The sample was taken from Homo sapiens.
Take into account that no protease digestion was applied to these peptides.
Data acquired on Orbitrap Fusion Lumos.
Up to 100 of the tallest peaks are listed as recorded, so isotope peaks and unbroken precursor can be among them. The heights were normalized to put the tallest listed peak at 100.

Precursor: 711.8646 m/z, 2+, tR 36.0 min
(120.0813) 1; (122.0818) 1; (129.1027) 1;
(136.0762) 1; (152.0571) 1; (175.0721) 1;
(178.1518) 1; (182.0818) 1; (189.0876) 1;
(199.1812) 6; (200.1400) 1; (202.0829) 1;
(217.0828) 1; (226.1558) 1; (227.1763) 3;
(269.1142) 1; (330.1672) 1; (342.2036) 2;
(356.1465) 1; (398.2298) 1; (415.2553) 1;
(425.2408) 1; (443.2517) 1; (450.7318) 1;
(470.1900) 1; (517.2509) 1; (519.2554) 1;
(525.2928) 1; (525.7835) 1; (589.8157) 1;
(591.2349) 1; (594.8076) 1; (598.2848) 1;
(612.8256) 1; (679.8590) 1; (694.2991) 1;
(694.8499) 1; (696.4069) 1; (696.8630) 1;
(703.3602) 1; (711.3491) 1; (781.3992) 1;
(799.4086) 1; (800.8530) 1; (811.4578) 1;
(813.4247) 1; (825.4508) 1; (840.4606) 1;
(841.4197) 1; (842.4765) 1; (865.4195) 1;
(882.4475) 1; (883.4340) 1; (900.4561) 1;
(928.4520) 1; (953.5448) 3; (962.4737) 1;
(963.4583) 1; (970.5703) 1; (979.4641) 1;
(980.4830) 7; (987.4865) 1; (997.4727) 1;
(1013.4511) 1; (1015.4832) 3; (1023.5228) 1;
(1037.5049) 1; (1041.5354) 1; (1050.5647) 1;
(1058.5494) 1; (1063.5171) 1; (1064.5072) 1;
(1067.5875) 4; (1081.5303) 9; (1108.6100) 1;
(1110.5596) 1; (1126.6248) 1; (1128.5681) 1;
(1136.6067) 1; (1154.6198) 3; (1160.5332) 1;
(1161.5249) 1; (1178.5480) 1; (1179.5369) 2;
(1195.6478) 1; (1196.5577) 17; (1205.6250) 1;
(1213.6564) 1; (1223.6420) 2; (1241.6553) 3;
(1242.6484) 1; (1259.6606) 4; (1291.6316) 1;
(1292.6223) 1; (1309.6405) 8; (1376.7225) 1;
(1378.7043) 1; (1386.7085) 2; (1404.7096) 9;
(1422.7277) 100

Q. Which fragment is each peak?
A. 182.0818 [y1 +Y]; 269.1142 [y2 +S]; 356.1465 [y3 +S]; 470.1900 [y4 +N]; 598.2848 [y5 +K]; 883.4340 [y7 +RE]; 980.4830 [y8 +P]; 1081.5303 [y9 +T]; 1196.5577 [y10 +D]; 1309.6405 [y11 +L]; 227.1763 [b2 +LL]; 342.2036 [b3 +D]; 443.2517 [b4 +T]; 696.4069 [b6 +PR]; 825.4508 [b7 +E]; 953.5448 [b8 +K]; 1067.5875 [b9 +N]; 1154.6198 [b10 +S]; 1241.6553 [b11 +S]; 865.4195 [y7-H2O]; 962.4737 [y8-H2O]; 963.4583 [y8-NH3]; 1063.5171 [y9-H2O]; 1064.5072 [y9-NH3]; 1178.5480 [y10-H2O]; 1179.5369 [y10-NH3]; 1291.6316 [y11-H2O]; 425.2408 [b4-H2O]; 1050.5647 [b9-NH3]; 525.2928 [b9-H2O++]; 525.7835 [b9-NH3++]; 1136.6067 [b10-H2O]; 1223.6420 [b11-H2O]; 199.1812 [a2]; 415.2553 [a4]; 1126.6248 [a10]; 1213.6564 [a11]; 703.3602 [p-NH3++]; 1422.7277 [p]; 330.1672 [int. LDT]; 136.0762 [imm Y]; 1242.6484 [b11 13C]

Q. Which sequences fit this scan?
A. LLDTPREKNSSY, 0.99